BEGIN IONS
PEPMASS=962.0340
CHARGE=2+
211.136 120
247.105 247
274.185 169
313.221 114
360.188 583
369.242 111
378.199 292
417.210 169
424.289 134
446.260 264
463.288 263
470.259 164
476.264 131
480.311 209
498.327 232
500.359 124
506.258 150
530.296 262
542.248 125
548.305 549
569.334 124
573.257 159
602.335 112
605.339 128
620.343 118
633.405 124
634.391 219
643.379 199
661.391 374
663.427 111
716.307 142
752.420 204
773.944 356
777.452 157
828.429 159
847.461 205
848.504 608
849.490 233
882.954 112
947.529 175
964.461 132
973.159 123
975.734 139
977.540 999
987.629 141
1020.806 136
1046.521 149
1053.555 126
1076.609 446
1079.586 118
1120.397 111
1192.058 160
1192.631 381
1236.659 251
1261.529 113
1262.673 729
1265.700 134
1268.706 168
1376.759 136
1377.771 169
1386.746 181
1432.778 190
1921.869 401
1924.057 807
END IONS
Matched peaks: 274.185 (y2), 500.359 (y4), 663.427 (y5), 777.452 (y6), 848.504 (y7), 977.540 (y8), 1076.609 (y9), 1262.673 (y11), 1432.778 (y13), 378.199 (b3), 548.305 (b5), 661.391 (b6), 847.461 (b8), 247.105 (b2-H2O), 360.188 (b3-H2O), 530.296 (b5-H2O), 643.379 (b6-H2O)
Peptide call: YTLLGLADVEANYLIVR
ID confidence: high
Molecular formula: C89H143N21O26; Monoisotopic mass: 1922.0513 Da; Precursor error: +1.1 ppm; Cleavages seen: 11 of 16; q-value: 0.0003; Measured neutral mass: 1922.053 Da; Residues the ladder does not order: Y1-L3, A7-D8, V16-R17

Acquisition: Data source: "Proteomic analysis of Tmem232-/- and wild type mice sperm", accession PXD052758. The biological source of the sample is Mus musculus. Recorded for this sample: material: sperm from caudal epididymis; time: 8 weeks old; multiplexed genotypes: Tmem232 knockout and wild type. Enzyme used for proteolysis: trypsin. The mass spectrometer used for acquisition was timsTOF Pro. Multiply charged fragments may be listed at their singly charged m/z, since the data were charge-deconvoluted.